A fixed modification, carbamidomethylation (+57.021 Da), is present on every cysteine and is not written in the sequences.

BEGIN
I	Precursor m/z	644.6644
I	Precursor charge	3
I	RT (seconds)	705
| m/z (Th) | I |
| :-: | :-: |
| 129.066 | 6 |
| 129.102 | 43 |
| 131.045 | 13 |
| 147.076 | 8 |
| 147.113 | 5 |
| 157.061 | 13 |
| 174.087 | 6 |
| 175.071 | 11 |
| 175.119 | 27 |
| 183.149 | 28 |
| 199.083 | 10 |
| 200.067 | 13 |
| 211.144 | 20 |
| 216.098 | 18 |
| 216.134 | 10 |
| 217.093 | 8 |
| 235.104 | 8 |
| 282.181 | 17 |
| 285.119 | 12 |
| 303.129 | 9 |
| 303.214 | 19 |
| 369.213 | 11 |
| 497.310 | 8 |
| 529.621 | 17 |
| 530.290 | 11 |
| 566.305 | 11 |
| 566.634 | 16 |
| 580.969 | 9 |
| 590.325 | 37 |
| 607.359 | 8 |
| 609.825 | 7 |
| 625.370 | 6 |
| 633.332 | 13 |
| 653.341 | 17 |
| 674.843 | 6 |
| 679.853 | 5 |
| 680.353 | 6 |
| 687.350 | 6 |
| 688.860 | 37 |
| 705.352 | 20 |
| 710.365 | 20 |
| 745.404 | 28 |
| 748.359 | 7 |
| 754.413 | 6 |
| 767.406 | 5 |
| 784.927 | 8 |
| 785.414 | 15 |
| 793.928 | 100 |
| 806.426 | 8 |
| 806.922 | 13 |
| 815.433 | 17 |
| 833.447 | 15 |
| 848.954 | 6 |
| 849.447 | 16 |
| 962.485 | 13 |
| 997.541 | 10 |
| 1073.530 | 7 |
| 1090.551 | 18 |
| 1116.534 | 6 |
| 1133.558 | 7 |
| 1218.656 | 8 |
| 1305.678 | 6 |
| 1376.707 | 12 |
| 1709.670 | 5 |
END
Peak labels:
* 131.045 = b1+
* 175.119 = y1+
* 183.149 = int PL-CO
* 200.067 = b2-H2O+
* 211.144 = int PL
* 216.098 = int SQ
* 216.134 = int SK
* 282.181 = int PLA
* 303.214 = y2+
* 369.213 = int PLAS
* 497.310 = int PLASK
* 529.621 = y14+++
* 590.325 = y5+
* 609.825 = y10++
* 625.370 = int PLASKQ
* 653.341 = y11++
* 679.853 = y12-H2O++
* 680.353 = y12-NH3++
* 688.860 = y12++
* 705.352 = y6+
* 745.404 = y13++
* 784.927 = y14-H2O++
* 785.414 = y14-NH3++
* 793.928 = y14++
* 815.433 = y7-H2O+
* 833.447 = y7+
* 848.954 = y15-H2O++
* 849.447 = y15-NH3++
* 962.485 = y8+
* 1073.530 = y9-NH3+
* 1090.551 = y9+
* 1305.678 = y11+
* 1376.707 = y12+
Rank 1: (carb)-SSQPLASKQEKDGTEKR
Certainty: 0.99
Also possible: none found
Elemental formula: C78H134N26O31; Share of listed intensity explained: 66%; Backbone bonds with an ion: 13 of 16; Source protein: High mobility group protein HMG-I/HMG-Y (HMGA1, P17096); Species: Homo sapiens; Order not shown by the fragments: S2-Q3, G13-E15

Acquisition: The biological material was derived from Homo sapiens. Digestion was done with trypsin. The method of fragmentation was HCD.